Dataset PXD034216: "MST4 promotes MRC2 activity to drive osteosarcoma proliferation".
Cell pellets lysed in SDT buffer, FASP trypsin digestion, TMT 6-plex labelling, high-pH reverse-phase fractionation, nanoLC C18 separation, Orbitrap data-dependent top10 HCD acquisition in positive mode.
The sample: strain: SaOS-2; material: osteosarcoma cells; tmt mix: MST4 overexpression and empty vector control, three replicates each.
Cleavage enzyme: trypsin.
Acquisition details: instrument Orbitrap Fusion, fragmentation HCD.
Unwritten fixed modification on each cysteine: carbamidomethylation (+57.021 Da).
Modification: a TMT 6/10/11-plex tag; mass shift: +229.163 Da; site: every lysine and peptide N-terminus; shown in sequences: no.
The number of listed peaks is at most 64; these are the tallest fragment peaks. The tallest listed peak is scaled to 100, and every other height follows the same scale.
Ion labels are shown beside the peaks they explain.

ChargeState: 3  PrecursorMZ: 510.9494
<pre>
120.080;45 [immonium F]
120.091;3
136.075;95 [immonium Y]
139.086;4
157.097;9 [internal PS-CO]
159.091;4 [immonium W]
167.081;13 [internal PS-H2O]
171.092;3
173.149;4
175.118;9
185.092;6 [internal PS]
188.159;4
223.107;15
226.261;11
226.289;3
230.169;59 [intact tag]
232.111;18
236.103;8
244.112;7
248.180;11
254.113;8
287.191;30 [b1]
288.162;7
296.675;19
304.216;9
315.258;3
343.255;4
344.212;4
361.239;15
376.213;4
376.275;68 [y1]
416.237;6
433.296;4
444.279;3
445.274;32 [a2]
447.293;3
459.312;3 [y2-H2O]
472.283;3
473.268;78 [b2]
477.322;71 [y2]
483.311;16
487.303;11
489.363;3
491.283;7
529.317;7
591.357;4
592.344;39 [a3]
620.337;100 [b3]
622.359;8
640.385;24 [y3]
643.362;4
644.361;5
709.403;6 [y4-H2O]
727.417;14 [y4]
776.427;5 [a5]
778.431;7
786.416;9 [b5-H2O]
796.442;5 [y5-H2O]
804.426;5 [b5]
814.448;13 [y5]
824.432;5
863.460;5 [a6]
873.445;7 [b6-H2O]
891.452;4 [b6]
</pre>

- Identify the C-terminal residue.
  Lysine (K)

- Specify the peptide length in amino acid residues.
  The peptide is 9 residues long.

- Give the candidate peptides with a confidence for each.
  GWFPSSYTK
Assignment confidence: 99%